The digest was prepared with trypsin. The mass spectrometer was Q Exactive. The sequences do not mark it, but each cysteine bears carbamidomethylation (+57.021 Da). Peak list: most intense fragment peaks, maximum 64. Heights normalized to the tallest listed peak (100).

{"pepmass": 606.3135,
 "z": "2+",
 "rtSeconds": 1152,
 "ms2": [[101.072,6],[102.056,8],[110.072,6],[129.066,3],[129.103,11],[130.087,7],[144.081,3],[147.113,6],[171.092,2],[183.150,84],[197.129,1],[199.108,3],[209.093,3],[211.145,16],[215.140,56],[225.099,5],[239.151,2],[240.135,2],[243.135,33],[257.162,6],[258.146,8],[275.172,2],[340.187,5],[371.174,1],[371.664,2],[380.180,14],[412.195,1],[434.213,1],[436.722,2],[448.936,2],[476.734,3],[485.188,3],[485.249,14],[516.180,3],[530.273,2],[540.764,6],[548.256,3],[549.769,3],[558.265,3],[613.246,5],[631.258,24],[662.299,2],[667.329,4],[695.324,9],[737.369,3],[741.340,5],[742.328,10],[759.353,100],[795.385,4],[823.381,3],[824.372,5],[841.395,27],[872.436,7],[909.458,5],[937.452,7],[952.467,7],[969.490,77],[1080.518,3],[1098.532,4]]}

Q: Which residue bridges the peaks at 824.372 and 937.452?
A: Measured gap 113.080 versus residue mass 113.084: a match to leucine or isoleucine (L/I).

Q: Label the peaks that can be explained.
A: 147.113 = y1 +K | 275.172 = y2 +Q | 872.436 = y7 | 436.722 = y7++ | 969.490 = y8 +P | 485.249 = y8++ | 1098.532 = y9 +E | 549.769 = y9++ | 243.135 = b2 +LE | 340.187 = b3 +P | 558.265 = b5 +AM(ox) | 824.372 = b7 +EH | 937.452 = b8 +L | 129.103 = y1-H2O | 130.087 = y1-NH3 | 257.162 = y2-H2O | 258.146 = y2-NH3 | 952.467 = y8-NH3 | 476.734 = y8-NH3++ | 1080.518 = y9-H2O | 540.764 = y9-H2O++ | 215.140 = a2 | 909.458 = a8 | 485.188 = internal AM(ox)EH | 695.324 = internal PAM(ox)EHL | 101.072 = imm(Q) | 102.056 = imm(E) | 110.072 = imm(H)

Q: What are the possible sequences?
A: LEPAM(ox)EHLQK
Confidence in the match: confident, 99%
Lower-ranked matches: none

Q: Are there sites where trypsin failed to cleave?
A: Zero missed sites.